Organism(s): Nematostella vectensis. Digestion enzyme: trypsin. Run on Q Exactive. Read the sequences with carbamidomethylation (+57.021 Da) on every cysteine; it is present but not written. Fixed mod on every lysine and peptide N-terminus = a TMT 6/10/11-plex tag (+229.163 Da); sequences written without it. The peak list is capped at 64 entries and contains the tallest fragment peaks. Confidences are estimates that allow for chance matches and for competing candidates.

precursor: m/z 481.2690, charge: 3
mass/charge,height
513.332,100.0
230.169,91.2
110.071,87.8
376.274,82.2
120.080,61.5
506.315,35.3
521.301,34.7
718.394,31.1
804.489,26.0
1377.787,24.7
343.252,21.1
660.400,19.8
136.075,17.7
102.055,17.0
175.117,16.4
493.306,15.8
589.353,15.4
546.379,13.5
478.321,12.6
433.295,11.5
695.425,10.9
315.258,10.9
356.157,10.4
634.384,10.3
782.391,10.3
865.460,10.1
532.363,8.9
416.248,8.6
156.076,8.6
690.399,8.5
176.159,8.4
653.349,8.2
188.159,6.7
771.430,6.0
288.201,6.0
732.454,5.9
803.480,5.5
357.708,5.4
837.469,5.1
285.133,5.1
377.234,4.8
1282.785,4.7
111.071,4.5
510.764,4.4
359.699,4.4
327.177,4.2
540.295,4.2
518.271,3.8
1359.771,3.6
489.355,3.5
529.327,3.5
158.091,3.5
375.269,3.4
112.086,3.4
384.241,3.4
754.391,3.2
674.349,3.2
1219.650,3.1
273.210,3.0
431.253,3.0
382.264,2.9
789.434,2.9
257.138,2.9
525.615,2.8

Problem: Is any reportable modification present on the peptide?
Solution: Yes, the peptide has oxidation on M3.

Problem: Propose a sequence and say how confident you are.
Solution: LYM(ox)EFHK
Confidence: high, 99%

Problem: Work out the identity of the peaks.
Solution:
102.055  immonium E
110.071  immonium H
120.080  immonium F
136.075  immonium Y
230.169  tag ion
257.138  FH-CO internal
285.133  FH internal
315.258  a1+
343.252  b1+
376.274  y1+
478.321  a2+
506.315  b2+
513.332  y2+
589.353  b3-CH4SO+
653.349  b3+
660.400  y3+
718.394  b4-CH4SO+
754.391  a4+
771.430  y4-H2O+
782.391  b4+
789.434  y4+
865.460  b5-CH4SO+

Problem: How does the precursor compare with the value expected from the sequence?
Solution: The theoretical value, m/z 481.2686, yields a relative error of +0.7 ppm.

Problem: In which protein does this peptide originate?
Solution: Uncharacterized protein (NEMVEDRAFT_v1g245153, A7SGM0), residues 223 to 229.